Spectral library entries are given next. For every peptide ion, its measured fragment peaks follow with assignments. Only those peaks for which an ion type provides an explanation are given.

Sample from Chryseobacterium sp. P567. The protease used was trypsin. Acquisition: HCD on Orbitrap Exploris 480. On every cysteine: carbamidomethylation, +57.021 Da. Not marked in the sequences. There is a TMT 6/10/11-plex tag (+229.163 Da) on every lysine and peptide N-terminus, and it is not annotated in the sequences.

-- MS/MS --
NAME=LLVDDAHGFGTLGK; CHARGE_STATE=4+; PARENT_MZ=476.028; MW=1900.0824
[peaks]
110.071; 60 imm. H
120.081; 31 imm. F
209.103; 3 int AH
215.102; 3 int VD
217.152; 4 y2++
230.170; 23 cleaved tag
343.254; 8 b1+
376.275; 32 y1+
433.297; 100 y2+
456.338; 14 b2+
497.282; 20 b7++
516.786; 3 b8-H2O++
525.792; 30 b8++
546.380; 6 y3+
555.407; 5 b3+
599.327; 7 b9++
627.836; 14 b10++
669.355; 18 b11-H2O++
670.431; 8 b4+
785.459; 24 b5+
856.496; 32 b6+
Confidence: 99%

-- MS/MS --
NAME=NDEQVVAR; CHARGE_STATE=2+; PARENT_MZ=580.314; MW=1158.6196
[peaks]
112.087; 13 imm. R-NH3
158.092; 16 y1-NH3+
175.119; 87 y1+
229.130; 16 y2-NH3+
230.170; 100 cleaved tag
246.156; 9 y2+
316.218; 7 a1+
328.198; 13 y3-NH3+
344.213; 16 b1+
345.224; 8 y3+
444.296; 6 y4+
459.240; 47 b2+
560.287; 7 a3+
571.314; 13 precursor-H2O++
571.804; 29 precursor-NH3++
572.351; 18 y5+
588.282; 36 b3+
688.347; 10 a4+
701.394; 49 y6+
716.341; 92 b4+
787.417; 17 a5+
815.410; 73 b5+
914.476; 37 b6+
Confidence: 99%

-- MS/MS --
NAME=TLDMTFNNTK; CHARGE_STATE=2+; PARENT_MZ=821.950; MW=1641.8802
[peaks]
120.081; 23 imm. F
230.170; 100 cleaved tag
331.218; 22 b1+
376.276; 50 y1+
444.299; 9 b2+
477.323; 15 y2+
559.328; 50 b3+
591.368; 11 y3+
690.371; 9 b4+
705.409; 16 y4+
791.417; 18 b5+
812.938; 19 precursor-H2O++
813.434; 26 precursor-NH3++
852.473; 14 y5+
953.528; 12 y6+
1052.523; 9 b7+
1084.566; 23 y7+
1166.573; 9 b8+
1199.603; 19 y8+
1312.667; 9 y9+
Confidence: 99%

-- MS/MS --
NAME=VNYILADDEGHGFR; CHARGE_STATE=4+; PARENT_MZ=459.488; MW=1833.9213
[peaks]
110.071; 17 imm. H
112.087; 2 imm. R-NH3
120.081; 5 imm. F
136.076; 67 imm. Y
157.133; 24 int LA-CO
158.092; 3 y1-NH3+
159.076; 7 int AD-CO
167.092; 3 int GH-CO
175.119; 16 y1+
185.128; 10 int LA
187.071; 8 int AD
195.088; 6 int GH
203.066; 2 int DD-CO
217.082; 2 int DE-CO
230.170; 14 cleaved tag
231.061; 5 int DD
245.077; 4 int DE
258.637; 7 y4++
287.148; 5 y5++
300.155; 3 int LAD
301.244; 7 a1+
302.098; 7 int ADD
322.188; 5 y2+
329.238; 19 b1+
342.664; 10 y6-H2O++
351.670; 7 y6++
379.209; 26 y3+
409.182; 9 y7++
415.287; 8 a2+
443.281; 100 b2+
457.692; 3 y8-H2O++
466.696; 14 y8++
493.210; 4 y9-H2O++
502.215; 20 y9++
516.267; 13 y4+
549.753; 2 y10-H2O++
556.263; 2 y5-NH3+
558.758; 5 y10++
573.289; 30 y5+
578.349; 54 a3+
606.344; 87 b3+
684.321; 4 y6-H2O+
691.433; 3 a4+
702.332; 22 y6+
719.428; 14 b4+
817.357; 19 y7+
915.363; 3 y8-NH3+
932.383; 27 y8+
1003.421; 19 y9+
Confidence: 99%

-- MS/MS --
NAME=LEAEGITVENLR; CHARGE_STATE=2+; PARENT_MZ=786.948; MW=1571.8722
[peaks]
158.092; 12 y1-NH3+
175.119; 51 y1+
230.170; 100 cleaved tag
271.176; 9 y2-NH3+
315.259; 29 a1+
343.254; 41 b1+
385.219; 11 y3-NH3+
402.246; 33 y3+
444.302; 11 a2+
543.334; 18 b3+
630.362; 13 y5+
672.375; 34 b4+
729.397; 38 b5+
731.403; 13 y6+
777.939; 26 precursor-H2O++
814.486; 10 a6+
842.480; 35 b6+
901.508; 40 y8+
925.517; 17 b7-H2O+
943.521; 19 b7+
1030.552; 21 y9+
1042.596; 12 b8+
1101.587; 47 y10+
1171.638; 24 b9+
1230.631; 51 y11+
1285.683; 17 b10+
Confidence: 90%